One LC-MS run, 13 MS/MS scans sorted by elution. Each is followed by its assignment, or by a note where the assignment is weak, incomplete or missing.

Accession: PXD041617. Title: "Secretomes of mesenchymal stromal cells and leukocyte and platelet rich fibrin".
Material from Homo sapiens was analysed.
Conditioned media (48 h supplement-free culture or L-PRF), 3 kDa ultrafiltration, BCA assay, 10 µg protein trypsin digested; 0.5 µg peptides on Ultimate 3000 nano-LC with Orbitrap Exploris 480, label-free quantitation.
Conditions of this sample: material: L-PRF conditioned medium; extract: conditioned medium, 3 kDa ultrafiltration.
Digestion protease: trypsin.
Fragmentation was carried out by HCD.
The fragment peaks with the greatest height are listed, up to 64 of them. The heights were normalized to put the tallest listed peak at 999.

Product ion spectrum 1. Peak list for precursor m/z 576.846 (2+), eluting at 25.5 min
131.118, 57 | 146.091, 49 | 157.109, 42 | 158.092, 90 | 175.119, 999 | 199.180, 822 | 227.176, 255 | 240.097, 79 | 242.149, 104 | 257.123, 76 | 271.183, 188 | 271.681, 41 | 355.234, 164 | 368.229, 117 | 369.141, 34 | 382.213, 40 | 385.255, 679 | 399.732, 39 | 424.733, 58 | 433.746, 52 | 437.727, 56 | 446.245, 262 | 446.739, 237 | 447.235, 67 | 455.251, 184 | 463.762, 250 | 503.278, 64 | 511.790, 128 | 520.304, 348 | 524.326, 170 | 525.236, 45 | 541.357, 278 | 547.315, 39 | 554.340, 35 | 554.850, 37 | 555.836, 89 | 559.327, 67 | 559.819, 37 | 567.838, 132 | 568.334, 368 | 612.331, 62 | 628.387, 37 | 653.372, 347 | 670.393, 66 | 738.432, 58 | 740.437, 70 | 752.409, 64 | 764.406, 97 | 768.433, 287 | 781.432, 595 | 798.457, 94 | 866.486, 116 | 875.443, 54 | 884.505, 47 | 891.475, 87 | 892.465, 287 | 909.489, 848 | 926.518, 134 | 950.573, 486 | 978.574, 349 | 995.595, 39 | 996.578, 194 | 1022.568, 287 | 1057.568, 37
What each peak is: 157.11 [y1-H2O], 158.09 [y1-NH3], 175.12 [y1], 199.18 [a2], 227.18 [b2], 242.15 [internal-LQ], 257.12 [internal-QQ], 271.18 [y4 2+], 355.23 [b3], 368.23 [y3-NH3], 385.26 [y3], 399.73 [y6 2+], 424.73 [b7-NH3 2+], 455.25 [y7-NH3 2+], 463.76 [y7 2+], 511.79 [y8-NH3 2+], 520.30 [y8 2+], 524.33 [y4-NH3], 541.36 [y4], 567.84 [precursor-H2O 2+], 568.33 [precursor-NH3 2+], 612.33 [b5], 653.37 [y5-NH3], 670.39 [y5], 740.44 [a6], 768.43 [b6], 781.43 [y6-NH3], 798.46 [y6], 909.49 [y7-NH3], 926.52 [y7], 950.57 [a8], 978.57 [b8], 1022.57 [y8-NH3]
Peptide call: LLQQERPIR
Estimated probability: 99%
Modifications: none
Chemical formula: C50H89N17O14
Intensity explained: 78%
Cleavages seen: 7 of 8
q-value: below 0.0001
Measured neutral mass: 1151.677 Da
Termini: one end was not made by the enzyme

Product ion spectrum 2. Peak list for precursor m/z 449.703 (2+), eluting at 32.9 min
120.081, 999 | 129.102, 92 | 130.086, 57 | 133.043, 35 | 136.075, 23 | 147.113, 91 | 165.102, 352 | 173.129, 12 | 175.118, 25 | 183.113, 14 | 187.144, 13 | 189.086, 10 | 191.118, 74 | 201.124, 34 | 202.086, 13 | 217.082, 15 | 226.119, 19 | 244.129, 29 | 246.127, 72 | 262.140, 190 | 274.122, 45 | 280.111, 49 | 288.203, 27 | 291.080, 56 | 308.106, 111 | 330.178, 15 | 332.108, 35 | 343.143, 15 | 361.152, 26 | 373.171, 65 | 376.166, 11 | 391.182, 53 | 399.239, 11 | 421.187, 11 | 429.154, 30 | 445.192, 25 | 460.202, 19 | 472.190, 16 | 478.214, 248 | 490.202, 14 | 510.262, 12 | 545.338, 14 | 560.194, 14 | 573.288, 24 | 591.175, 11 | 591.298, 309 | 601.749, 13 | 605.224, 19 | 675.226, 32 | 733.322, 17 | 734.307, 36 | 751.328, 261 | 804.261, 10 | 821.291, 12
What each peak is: 120.08 [immonium F], 129.10 [y1-H2O], 130.09 [y1-NH3], 133.04 [immonium C(cam)], 147.11 [y1], 173.13 [internal-LS-CO], 183.11 [internal-LS-H2O], 189.09 [internal-SE-CO], 201.12 [internal-LS], 217.08 [internal-SE], 244.13 [y2-H2O], 246.13 [internal-C[Carbamidomethyl]L-CO], 262.14 [y2], 274.12 [internal-C[Carbamidomethyl]L], 280.11 [a2], 308.11 [b2], 332.11 [internal-SED], 343.14 [internal-C[Carbamidomethyl]LS-H2O], 361.15 [internal-C[Carbamidomethyl]LS], 373.17 [y3-H2O], 376.17 [y6 2+], 391.18 [y3], 421.19 [b3], 445.19 [internal-LSED], 460.20 [y4-H2O], 478.21 [y4], 573.29 [y5-H2O], 591.30 [y5], 733.32 [y6-H2O], 734.31 [y6-NH3], 751.33 [y6]
Peptide call: FC[Carbamidomethyl]LSEDK
Estimated probability: 99%
Modifications: carbamidomethylation on C2
Chemical formula: C38H59N9O14S
Intensity explained: 78%
Cleavages seen: 6 of 6
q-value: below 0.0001
Measured neutral mass: 897.391 Da
Termini: one end was not made by the enzyme

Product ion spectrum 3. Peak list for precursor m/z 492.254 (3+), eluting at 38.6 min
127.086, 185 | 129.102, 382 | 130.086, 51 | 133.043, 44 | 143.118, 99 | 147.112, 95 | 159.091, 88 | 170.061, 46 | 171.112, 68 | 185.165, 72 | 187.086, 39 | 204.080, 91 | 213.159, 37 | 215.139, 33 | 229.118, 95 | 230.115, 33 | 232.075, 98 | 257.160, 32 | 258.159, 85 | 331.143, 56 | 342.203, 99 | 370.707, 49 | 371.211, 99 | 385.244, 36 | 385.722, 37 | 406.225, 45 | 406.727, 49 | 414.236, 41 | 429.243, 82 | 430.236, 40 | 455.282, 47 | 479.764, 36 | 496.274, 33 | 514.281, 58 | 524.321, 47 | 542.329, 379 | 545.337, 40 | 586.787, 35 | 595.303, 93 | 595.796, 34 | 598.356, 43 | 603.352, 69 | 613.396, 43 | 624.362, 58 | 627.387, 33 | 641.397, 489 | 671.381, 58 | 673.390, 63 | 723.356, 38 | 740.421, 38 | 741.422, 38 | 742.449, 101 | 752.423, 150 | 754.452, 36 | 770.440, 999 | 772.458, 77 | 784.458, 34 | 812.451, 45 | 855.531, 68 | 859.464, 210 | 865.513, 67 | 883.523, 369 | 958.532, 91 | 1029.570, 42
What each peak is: 129.10 [y1-H2O], 130.09 [y1-NH3], 133.04 [immonium C(cam)], 147.11 [y1], 159.09 [immonium W], 258.16 [a2], 430.24 [y7 2+], 479.76 [y8 2+], 545.34 [y4], 586.79 [y10-NH3 2+], 595.30 [y10 2+], 673.39 [y5], 859.46 [y7], 958.53 [y8], 1029.57 [y9]
Peptide call: VWC[Carbamidomethyl]AVGEQELRK
Estimated probability: 99%
Modifications: carbamidomethylation on C3
Chemical formula: C64H103N19O19S
Intensity explained: 22%
Cleavages seen: 7 of 11
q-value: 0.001
Measured neutral mass: 1473.740 Da
Termini: one end was not made by the enzyme

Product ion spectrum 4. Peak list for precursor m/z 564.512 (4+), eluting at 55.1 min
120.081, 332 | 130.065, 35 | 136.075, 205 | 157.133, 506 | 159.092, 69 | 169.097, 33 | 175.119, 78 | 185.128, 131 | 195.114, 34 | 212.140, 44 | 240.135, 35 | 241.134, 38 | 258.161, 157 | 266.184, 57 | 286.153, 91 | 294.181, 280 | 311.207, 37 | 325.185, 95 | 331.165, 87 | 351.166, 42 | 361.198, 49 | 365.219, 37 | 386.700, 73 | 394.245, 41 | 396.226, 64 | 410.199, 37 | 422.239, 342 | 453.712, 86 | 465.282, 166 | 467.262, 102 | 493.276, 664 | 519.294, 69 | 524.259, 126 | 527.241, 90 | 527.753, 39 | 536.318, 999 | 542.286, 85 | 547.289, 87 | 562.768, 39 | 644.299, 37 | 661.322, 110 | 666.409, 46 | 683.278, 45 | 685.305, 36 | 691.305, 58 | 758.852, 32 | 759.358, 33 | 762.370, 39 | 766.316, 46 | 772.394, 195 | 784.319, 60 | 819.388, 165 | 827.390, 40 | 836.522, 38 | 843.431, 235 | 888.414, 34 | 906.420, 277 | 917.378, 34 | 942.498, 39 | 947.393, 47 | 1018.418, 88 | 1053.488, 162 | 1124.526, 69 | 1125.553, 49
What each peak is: 120.08 [immonium F], 136.08 [immonium Y], 157.13 [a2], 159.09 [immonium W], 175.12 [y1], 185.13 [b2], 331.17 [y4 2+], 361.20 [y2], 410.20 [y6 2+], 453.71 [y7 2+], 524.26 [y3], 527.24 [y8 2+], 562.77 [y9 2+], 644.30 [y10 2+], 661.32 [y4], 758.85 [y13 2+], 759.36 [y13 2+ M+1], 762.37 [y5], 819.39 [y6], 827.39 [y14 2+], 888.41 [y7-H2O], 906.42 [y7], 1053.49 [y8], 1124.53 [y9]
Peptide call: ALTSDNHGATYAFSGTHYWR
Estimated probability: 99%
Modifications: none
Chemical formula: C101H139N29O31
Intensity explained: 37%
Cleavages seen: 13 of 19
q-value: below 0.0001
Measured neutral mass: 2254.019 Da
Termini: one end was not made by the enzyme

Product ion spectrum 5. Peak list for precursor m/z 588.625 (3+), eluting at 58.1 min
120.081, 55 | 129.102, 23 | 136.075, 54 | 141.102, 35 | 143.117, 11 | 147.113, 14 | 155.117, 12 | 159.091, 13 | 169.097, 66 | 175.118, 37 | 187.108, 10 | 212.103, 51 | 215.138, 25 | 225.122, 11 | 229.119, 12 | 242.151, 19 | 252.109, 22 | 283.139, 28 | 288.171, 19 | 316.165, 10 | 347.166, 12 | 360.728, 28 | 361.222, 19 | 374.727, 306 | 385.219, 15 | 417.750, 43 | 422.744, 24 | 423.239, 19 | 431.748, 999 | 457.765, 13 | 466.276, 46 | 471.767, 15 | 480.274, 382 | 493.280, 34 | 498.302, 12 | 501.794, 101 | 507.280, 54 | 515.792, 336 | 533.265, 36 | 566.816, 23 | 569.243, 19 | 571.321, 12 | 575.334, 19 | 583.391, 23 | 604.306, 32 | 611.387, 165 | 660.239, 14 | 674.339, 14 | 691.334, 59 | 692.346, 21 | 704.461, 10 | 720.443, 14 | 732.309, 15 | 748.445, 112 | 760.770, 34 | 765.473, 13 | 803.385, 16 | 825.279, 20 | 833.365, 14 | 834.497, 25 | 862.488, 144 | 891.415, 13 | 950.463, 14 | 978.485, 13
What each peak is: 175.12 [y1], 225.12 [b2-NH3], 242.15 [b2], 347.17 [y3], 533.27 [y5], 604.31 [y6], 691.33 [y7], 978.49 [y10]
Peptide call: IQMTQSPSSLSASVGDR
Estimated probability: 80%
Measured neutral mass: 1762.853 Da

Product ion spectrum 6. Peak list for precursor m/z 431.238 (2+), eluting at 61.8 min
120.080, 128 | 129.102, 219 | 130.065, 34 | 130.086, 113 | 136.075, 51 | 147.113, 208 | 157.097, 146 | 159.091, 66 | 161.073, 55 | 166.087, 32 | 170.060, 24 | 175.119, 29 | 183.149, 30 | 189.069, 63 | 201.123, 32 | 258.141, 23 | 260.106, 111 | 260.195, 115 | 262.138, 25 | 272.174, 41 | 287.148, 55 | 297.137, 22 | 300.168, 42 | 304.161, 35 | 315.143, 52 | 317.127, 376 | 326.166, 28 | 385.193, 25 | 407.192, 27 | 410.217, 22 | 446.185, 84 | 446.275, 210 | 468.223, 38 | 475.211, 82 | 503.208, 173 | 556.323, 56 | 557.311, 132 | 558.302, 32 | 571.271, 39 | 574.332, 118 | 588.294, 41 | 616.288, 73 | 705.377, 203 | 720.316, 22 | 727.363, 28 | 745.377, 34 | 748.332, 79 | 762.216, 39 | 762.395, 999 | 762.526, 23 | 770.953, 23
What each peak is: 129.10 [a2], 130.09 [y1-NH3], 147.11 [y1], 157.10 [b2], 159.09 [immonium W], 161.07 [internal-GM-CO], 189.07 [internal-GM], 260.11 [internal-MQ], 260.20 [y2], 272.17 [internal-WL-CO], 287.15 [internal-QW-CO], 300.17 [internal-WL], 315.14 [internal-QW], 317.13 [internal-GMQ], 446.19 [internal-MQW], 446.28 [y3], 503.21 [internal-GMQW], 556.32 [y4-H2O], 557.31 [y4-NH3], 574.33 [y4], 705.38 [y5], 762.40 [y6]
Peptide call: VGMQWLK
Estimated probability: 99%
Modifications: none
Chemical formula: C40H64N10O9S
Intensity explained: 76%
Cleavages seen: 6 of 6
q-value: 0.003
Measured neutral mass: 860.461 Da
Termini: one end was not made by the enzyme

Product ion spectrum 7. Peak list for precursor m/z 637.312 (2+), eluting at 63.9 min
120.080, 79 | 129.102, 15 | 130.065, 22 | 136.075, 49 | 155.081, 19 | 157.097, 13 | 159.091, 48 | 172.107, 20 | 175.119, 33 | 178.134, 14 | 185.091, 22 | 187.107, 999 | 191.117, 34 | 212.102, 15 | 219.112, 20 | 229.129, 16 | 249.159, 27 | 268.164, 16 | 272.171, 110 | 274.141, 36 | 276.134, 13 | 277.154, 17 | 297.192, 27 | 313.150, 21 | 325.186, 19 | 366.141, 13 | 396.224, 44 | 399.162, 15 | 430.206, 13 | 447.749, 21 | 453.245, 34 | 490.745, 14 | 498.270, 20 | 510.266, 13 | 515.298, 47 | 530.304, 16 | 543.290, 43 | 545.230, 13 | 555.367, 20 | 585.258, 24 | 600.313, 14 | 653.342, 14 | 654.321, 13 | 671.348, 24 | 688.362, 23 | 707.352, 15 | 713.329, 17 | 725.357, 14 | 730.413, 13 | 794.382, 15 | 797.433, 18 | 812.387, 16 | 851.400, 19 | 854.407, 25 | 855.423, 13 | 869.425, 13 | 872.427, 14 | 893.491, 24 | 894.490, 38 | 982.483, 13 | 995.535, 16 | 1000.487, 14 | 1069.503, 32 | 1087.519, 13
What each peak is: 120.08 [immonium F], 155.08 [internal-GP], 157.10 [internal-SP-CO], 185.09 [internal-SP], 187.11 [y2], 191.12 [a2], 212.10 [internal-GPG], 219.11 [b2], 268.16 [internal-PGL], 274.14 [y3], 276.13 [b3], 313.15 [y4-H2O], 325.19 [internal-GPGL], 396.22 [internal-PGLQ], 430.21 [b5], 453.25 [internal-PGLQG], 510.27 [internal-PGLQGG], 515.30 [a6], 543.29 [b6], 585.26 [y8-H2O], 653.34 [b7-H2O], 654.32 [b7-NH3], 671.35 [b7], 713.33 [y9-H2O], 854.41 [b10-H2O], 872.43 [b10], 982.48 [b12-H2O], 1000.49 [b12], 1069.50 [b13-H2O], 1087.52 [b13]
Peptide call: AFGPGLQGGSAGSPA
Estimated probability: 99%
Modifications: none
Chemical formula: C55H84N16O19
Intensity explained: 69%
Cleavages seen: 8 of 14
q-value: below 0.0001
Measured neutral mass: 1272.609 Da
Termini: one end was not made by the enzyme

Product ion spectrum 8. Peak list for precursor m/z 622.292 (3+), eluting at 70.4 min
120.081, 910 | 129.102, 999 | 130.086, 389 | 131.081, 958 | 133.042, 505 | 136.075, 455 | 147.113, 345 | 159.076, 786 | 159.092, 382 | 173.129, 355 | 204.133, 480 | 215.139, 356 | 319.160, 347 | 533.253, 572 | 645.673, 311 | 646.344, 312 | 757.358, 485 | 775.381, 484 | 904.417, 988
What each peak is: 129.10 [y1-H2O], 130.09 [y1-NH3], 131.08 [a2], 133.04 [immonium C(cam)], 147.11 [y1], 159.08 [b2], 204.13 [y2], 319.16 [y3], 533.25 [y5], 646.34 [y6], 757.36 [y7-H2O], 775.38 [y7], 904.42 [y8]
Peptide call: SASATGNVC[Carbamidomethyl]IEEIDVDGK
Estimated probability: 90%
Modifications: carbamidomethylation on C9
Chemical formula: C75H125N21O32S
Intensity explained: 73%
Cleavages seen: 8 of 17
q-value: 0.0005
Measured neutral mass: 1863.854 Da
Termini: one end was not made by the enzyme

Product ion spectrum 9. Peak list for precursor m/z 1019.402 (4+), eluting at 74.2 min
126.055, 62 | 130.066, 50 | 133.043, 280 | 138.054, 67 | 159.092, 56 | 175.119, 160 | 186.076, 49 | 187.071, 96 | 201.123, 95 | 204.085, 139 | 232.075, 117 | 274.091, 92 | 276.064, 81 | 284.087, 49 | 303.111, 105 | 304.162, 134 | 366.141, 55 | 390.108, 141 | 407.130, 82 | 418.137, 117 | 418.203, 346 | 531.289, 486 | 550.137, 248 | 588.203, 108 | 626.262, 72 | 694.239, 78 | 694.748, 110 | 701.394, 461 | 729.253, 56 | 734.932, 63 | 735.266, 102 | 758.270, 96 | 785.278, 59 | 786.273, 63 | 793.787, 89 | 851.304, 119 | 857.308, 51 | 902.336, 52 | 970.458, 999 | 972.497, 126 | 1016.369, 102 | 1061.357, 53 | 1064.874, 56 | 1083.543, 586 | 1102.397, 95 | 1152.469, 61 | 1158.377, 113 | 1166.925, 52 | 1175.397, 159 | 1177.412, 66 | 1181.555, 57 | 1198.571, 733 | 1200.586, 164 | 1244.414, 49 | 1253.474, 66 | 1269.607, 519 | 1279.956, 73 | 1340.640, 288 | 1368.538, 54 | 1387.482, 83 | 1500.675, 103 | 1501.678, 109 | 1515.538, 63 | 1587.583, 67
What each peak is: 133.04 [a1], 175.12 [y1], 187.07 [internal-AD], 232.08 [internal-AC[Carbamidomethyl]], 276.06 [b2], 303.11 [internal-AC[Carbamidomethyl]A], 304.16 [y2], 390.11 [b3], 418.14 [internal-DAC[Carbamidomethyl]A], 418.20 [y3], 531.29 [y4], 550.14 [b4], 588.20 [b9 2+], 694.24 [b11 2+], 701.39 [y6], 758.27 [b12 2+], 785.28 [b13-NH3 2+], 793.79 [b13 2+], 851.30 [b14 2+], 970.46 [y9], 1016.37 [b17 2+], 1061.36 [b8], 1064.87 [b18-NH3 2+], 1083.54 [y10], 1158.38 [b9-NH3], 1175.40 [b9], 1198.57 [y11], 1269.61 [y12], 1340.64 [y13], 1387.48 [b11], 1500.68 [y14], 1501.68 [y14 M+1], 1515.54 [b12]
Peptide call: C[Carbamidomethyl]DNC[Carbamidomethyl]PYNHNPDQADTDNNGEGDAC[Carbamidomethyl]AADID[Dehydrated]GDGILNER
Estimated probability: 45%
Other contenders: C[Carbamidomethyl]DNC[Carbamidomethyl]PYNHNPDQADTDNNGEGDAC[Carbamidomethyl]AADIDGD[Dehydrated]GILNER (prob. 45%)
The site of the modification is ambiguous.
Measured neutral mass: 4073.579 Da

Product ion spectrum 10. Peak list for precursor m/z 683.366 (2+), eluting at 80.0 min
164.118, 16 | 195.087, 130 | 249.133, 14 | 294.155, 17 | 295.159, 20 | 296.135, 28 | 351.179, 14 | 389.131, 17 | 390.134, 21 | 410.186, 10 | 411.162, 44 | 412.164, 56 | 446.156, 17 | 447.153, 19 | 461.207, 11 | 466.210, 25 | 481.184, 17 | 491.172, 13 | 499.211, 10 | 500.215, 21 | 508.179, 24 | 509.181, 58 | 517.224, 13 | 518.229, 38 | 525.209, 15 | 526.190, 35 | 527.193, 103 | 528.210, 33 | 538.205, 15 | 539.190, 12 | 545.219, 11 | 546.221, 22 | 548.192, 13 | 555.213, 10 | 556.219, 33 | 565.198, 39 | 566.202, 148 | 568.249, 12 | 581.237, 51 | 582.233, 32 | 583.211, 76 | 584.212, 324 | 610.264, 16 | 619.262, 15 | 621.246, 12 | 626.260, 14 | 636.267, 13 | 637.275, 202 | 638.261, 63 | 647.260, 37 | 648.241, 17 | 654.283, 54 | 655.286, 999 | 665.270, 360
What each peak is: 517.22 [a5], 545.22 [b5]
Peptide call: EVNSDLIYITAK
Estimated probability: 35%
Measured neutral mass: 1364.717 Da

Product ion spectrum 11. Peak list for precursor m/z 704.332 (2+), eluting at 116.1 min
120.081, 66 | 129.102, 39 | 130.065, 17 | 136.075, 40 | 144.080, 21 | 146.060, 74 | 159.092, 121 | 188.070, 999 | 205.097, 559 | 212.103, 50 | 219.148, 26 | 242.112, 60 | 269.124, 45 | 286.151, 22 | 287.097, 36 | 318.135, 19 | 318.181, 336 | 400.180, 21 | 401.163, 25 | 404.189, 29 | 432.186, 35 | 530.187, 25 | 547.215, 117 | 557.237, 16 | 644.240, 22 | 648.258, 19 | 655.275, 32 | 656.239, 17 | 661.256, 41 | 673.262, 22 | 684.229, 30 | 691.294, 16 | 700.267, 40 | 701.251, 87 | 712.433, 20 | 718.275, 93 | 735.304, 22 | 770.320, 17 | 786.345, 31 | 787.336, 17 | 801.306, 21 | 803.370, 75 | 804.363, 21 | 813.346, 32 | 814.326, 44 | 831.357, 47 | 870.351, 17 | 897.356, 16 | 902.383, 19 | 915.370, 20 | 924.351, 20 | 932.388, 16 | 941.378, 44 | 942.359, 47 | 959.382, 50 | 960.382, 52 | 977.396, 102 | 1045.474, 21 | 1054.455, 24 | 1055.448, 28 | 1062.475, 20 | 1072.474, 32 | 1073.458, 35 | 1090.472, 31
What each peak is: 136.08 [immonium Y], 159.09 [immonium W], 205.10 [y1], 242.11 [b3-H2O], 269.12 [internal-PNG], 287.10 [internal-DNG], 318.18 [y2], 400.18 [internal-STPN], 432.19 [internal-PNGY], 547.22 [internal-PNGYD], 661.26 [internal-PNGYDN], 691.29 [b7], 959.38 [b10-H2O], 960.38 [b10-H2O M+1], 977.40 [b10], 1072.47 [b11-H2O], 1073.46 [b11-NH3], 1090.47 [b11]
Peptide call: ASTPNGYDNGIIW
Estimated probability: 75%
Measured neutral mass: 1406.649 Da

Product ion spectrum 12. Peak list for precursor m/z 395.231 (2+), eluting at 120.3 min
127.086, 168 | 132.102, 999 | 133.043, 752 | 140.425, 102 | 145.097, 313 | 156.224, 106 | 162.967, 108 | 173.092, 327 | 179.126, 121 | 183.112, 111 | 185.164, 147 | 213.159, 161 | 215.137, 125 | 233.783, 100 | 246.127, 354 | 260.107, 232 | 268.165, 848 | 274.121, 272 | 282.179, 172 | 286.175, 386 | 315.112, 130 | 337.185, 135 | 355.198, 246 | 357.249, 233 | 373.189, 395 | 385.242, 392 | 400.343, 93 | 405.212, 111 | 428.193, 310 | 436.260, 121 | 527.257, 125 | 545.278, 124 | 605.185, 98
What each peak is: 132.10 [y1], 133.04 [immonium C(cam)], 145.10 [a2], 173.09 [b2], 185.16 [internal-LV-CO], 213.16 [internal-LV], 215.14 [internal-TL], 246.13 [internal-C[Carbamidomethyl]L-CO], 260.11 [internal-VC[Carbamidomethyl]], 268.17 [b3-H2O], 274.12 [internal-C[Carbamidomethyl]L], 286.18 [b3], 357.25 [a4], 373.19 [internal-LVC[Carbamidomethyl]], 385.24 [b4], 405.21 [y3], 527.26 [b5-H2O], 545.28 [b5]
Peptide call: ATLVC[Carbamidomethyl]LI
Estimated probability: 95%
Modifications: carbamidomethylation on C5
Chemical formula: C35H64N8O10S
Intensity explained: 75%
Cleavages seen: 5 of 6
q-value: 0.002
Measured neutral mass: 788.447 Da
Termini: one end was not made by the enzyme

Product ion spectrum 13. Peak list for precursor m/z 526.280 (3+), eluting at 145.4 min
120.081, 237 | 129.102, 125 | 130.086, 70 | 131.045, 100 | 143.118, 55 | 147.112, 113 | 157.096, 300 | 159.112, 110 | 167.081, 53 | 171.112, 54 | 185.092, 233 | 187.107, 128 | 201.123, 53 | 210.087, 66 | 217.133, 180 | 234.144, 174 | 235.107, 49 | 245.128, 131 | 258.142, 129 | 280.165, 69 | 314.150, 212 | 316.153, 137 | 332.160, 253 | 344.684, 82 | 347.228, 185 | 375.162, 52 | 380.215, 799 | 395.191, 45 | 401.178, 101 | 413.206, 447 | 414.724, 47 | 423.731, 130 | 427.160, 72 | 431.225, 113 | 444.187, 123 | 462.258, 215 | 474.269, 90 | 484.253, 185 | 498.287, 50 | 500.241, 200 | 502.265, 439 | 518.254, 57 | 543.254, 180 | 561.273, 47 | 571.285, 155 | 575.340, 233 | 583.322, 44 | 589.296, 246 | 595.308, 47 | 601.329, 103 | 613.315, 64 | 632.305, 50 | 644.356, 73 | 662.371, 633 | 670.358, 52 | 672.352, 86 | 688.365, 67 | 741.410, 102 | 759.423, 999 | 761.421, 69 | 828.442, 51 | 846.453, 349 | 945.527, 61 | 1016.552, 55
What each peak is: 120.08 [immonium F], 129.10 [y1-H2O], 130.09 [y1-NH3], 131.05 [b1], 143.12 [internal-VA-CO], 147.11 [y1], 157.10 [internal-SP-CO], 159.11 [internal-SV-CO], 167.08 [internal-SP-H2O], 171.11 [internal-VA], 185.09 [internal-SP], 187.11 [internal-SV], 201.12 [internal-SL], 210.09 [b2-H2O], 217.13 [internal-PF-CO], 234.14 [y2], 235.11 [internal-FS], 245.13 [internal-PF], 258.14 [internal-SVA], 314.15 [internal-PFS-H2O], 332.16 [internal-PFS], 347.23 [y3], 375.16 [b3], 380.22 [y7 2+], 414.72 [y8-H2O 2+], 423.73 [y8 2+], 431.23 [internal-PFSV], 444.19 [b4-H2O], 462.26 [y4], 502.27 [internal-PFSVA], 543.25 [b5-H2O], 561.27 [b5], 575.34 [y5], 601.33 [internal-PFSVAV], 613.32 [internal-PSLDLS], 632.31 [b6], 644.36 [y6-H2O], 662.37 [y6], 741.41 [y7-H2O], 759.42 [y7], 828.44 [y8-H2O], 846.45 [y8], 945.53 [y9], 1016.55 [y10]
Peptide call: [Carbamyl]-SPFSVAVSPSLDLSK
Estimated probability: 50%
Measured neutral mass: 1575.818 Da